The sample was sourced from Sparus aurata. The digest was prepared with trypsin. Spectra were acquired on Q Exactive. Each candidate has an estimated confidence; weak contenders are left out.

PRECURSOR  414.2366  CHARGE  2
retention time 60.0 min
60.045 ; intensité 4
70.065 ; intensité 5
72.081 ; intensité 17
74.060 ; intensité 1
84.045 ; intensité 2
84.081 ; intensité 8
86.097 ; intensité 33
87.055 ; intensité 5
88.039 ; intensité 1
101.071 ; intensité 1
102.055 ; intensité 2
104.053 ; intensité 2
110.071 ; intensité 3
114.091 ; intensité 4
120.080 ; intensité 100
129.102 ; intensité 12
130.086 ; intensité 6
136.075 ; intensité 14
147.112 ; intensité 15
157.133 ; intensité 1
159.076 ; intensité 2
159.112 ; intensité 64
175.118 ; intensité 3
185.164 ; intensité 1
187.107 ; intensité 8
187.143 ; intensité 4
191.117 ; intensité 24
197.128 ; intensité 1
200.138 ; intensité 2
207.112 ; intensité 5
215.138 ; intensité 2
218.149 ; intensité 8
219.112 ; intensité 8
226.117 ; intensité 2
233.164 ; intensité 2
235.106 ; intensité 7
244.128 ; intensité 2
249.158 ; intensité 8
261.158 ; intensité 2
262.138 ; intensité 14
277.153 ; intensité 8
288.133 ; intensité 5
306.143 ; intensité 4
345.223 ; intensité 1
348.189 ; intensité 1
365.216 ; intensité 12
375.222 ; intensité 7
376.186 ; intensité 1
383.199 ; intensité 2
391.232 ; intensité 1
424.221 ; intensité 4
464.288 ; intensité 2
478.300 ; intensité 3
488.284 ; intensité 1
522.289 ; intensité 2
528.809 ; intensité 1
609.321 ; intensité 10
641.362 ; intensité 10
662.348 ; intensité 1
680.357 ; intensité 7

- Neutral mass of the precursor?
  In daltons, 826.459, from (m/z − 1.00728) × 2.

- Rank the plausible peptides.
  SVYIFAK
P(correct): 99%

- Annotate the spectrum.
  a1 = 60.045, immonium V = 72.081, immonium K-NH3 = 84.081, immonium L/I = 86.097, immonium F = 120.080, y1-H2O = 129.102, y1-NH3 = 130.086, immonium Y = 136.075, y1 = 147.112, a2 = 159.112, b2 = 187.107, int(FA-CO) = 191.117, y2-H2O = 200.138, y2 = 218.149, int(FA) = 219.112, int(IF-CO) = 233.164, int(YI-CO) = 249.158, int(IF) = 261.158, int(YI) = 277.153, y3-NH3 = 348.189, y3 = 365.216, int(YIF) = 424.221, y4 = 478.300, y5 = 641.362

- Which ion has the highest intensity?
  At m/z 120.080 the ion is immonium F, which denotes the immonium ion of phenylalanine.